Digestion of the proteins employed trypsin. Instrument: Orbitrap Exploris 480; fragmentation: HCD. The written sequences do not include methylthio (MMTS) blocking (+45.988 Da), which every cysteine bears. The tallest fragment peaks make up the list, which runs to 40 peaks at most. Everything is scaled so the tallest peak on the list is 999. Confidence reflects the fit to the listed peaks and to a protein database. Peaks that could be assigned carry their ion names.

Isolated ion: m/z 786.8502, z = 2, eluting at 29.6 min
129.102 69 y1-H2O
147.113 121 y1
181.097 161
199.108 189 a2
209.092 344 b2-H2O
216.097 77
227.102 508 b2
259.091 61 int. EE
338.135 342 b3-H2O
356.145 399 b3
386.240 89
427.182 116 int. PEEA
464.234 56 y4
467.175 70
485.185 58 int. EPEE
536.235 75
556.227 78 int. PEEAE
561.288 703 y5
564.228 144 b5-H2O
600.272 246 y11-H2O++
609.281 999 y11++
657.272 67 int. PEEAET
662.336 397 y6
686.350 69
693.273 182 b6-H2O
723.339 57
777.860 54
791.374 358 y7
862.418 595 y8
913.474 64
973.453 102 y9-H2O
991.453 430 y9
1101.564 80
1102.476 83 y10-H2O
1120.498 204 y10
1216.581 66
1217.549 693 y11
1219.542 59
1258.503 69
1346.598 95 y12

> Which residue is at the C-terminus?
Lysine, i.e. K.

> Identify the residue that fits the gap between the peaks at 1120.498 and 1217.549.
The separation is 97.051, consistent with proline (P) at residue mass 97.053.

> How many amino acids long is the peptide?
The peptide is 14 residues long.

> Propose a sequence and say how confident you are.
- EPEPEEAETPSTEK (confidence 99%)

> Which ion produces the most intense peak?
The peak at m/z 609.281 comes from y11++, that is, the last 11 residues (PEEAETPSTEK), charge 2+.

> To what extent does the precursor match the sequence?
Against the calculated m/z of 786.8492, the error is +1.3 ppm.